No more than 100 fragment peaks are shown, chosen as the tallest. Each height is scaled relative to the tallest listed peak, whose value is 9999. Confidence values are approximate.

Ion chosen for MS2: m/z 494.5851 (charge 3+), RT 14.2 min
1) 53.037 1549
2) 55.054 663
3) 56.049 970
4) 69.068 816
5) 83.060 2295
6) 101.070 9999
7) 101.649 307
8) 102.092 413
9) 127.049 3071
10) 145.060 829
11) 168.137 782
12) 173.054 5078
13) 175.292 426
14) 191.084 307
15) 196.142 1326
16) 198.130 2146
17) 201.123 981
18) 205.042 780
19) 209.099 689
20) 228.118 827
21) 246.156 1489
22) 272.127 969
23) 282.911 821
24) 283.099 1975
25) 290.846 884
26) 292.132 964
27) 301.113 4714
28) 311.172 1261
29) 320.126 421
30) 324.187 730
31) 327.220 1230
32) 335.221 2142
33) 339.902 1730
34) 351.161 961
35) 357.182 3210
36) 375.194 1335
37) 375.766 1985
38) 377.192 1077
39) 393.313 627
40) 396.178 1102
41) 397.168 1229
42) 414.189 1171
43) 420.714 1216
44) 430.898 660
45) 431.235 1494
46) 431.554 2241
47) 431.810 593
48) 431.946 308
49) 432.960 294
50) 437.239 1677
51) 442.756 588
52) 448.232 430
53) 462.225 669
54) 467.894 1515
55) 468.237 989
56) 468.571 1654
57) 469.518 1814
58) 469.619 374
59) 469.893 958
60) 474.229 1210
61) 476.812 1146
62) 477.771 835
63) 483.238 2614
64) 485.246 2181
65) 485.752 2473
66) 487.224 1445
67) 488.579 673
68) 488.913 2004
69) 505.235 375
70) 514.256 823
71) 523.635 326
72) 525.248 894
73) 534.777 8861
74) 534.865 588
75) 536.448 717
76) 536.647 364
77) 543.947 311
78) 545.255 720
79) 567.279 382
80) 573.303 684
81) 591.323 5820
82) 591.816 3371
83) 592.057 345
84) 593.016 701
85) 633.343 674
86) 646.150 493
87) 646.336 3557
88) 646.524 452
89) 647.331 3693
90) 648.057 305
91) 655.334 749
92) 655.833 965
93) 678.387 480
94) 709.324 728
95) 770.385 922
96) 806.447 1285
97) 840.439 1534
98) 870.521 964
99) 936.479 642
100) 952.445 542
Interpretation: GDQIVEAHKEEAR, 0.99
Elemental formula: C61H100N20O23; Matched intensity: 44%; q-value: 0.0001; Protein's organism: Haloferax mediterranei; Residues whose order the peaks leave open: G1-D2, A7-E10, A12-R13
Assigned peaks:
101.070 → immonium Q
534.777 → y9++
591.323 → y10++
173.054 → b2
301.113 → b3
646.336 → y11-H2O++
357.182 → y3-H2O
485.752 → y8++ isotope
485.246 → y8++
488.913 → precursor-NH3+++
283.099 → b3-H2O
840.439 → y7
246.156 → y2
487.224 → y4-NH3
375.194 → y3
397.168 → b4-NH3
420.714 → y7++
655.833 → y11++ isotope
145.060 → a2
655.334 → y11++
488.579 → precursor-H2O+++
952.445 → y8-NH3

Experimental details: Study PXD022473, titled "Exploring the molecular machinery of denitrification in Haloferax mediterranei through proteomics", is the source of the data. Sample from Haloferax mediterranei ATCC 33500. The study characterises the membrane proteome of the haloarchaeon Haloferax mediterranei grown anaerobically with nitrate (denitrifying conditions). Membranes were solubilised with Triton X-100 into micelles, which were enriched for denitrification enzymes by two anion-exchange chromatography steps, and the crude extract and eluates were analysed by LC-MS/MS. The sample: strain: R-4 (ATCC 33500); material: membrane fraction (detergent micelles); genotype: wild type; treatment: anaerobic with 50 mM nitrate (denitrifying); time: 6 days anaerobic incubation; medium: 20% salt water with 0.5% yeast extract; extract: Triton X-100 solubilised membrane proteins; method: reversed-phase peptide LC, positive ESI QTOF, Auto MS/MS. Enzyme: trypsin. Fragmentation by CID.